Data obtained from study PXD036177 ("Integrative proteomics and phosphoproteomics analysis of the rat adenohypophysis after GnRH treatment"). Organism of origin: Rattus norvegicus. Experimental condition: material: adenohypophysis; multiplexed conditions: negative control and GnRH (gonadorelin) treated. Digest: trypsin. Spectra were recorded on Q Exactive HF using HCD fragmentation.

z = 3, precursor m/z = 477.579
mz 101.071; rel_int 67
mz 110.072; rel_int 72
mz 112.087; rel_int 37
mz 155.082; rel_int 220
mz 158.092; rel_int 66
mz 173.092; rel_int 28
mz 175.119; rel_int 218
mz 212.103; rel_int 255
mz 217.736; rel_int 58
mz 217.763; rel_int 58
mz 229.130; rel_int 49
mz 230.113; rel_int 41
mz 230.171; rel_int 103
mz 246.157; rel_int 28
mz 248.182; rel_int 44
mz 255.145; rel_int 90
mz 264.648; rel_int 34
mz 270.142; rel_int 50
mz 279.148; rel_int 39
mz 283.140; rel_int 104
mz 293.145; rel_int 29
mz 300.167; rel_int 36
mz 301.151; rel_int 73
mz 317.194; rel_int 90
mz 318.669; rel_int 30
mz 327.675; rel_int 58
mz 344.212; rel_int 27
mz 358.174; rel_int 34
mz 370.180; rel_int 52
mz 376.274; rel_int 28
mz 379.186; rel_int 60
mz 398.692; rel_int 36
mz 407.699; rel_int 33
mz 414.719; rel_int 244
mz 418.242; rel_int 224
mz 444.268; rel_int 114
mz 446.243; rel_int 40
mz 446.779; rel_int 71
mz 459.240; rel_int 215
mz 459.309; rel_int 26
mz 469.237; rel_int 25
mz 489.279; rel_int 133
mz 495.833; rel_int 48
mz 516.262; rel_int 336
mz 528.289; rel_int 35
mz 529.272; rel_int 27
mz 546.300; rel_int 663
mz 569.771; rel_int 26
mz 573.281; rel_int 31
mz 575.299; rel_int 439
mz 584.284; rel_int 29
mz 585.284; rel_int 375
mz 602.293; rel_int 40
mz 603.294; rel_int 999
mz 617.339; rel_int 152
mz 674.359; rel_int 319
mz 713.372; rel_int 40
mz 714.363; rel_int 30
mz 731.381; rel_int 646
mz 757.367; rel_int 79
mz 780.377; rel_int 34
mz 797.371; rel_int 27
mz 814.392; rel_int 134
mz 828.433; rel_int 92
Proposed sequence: (+229.16)-GGDGSPGGAGATAAR
Posterior probability: 99%
Modified residues: a TMT 6/10/11-plex tag on the N-terminus
Monoisotopic mass: 1429.7113 Da
Measured neutral mass: 1429.715 Da
Peak labels: immonium R-NH3 at 112.087 | internal PG at 155.082 | y1-NH3 at 158.092 | internal AT at 173.092 | y1 at 175.119 | internal PGG at 212.103 | y2-NH3 at 229.130 | internal GAT at 230.113 | tag ion at 230.171 | y2 at 246.157 | y6-H2O^2 at 264.648 | internal PGGA at 283.140 | y3-NH3 at 300.167 | internal AGAT at 301.151 | y3 at 317.194 | b2 at 344.212 | y10^2 at 414.719 | y4 at 418.242 | b3 at 459.240 | y5 at 489.279 | b4 at 516.262 | y6-H2O at 528.289 | y6-NH3 at 529.272 | y6 at 546.300 | a5 at 575.299 | b5-H2O at 585.284 | b5 at 603.294 | y7 at 617.339 | y8 at 674.359 | y9-H2O at 713.372 | y9 at 731.381 | b7 at 757.367 | b8 at 814.392 | y10 at 828.433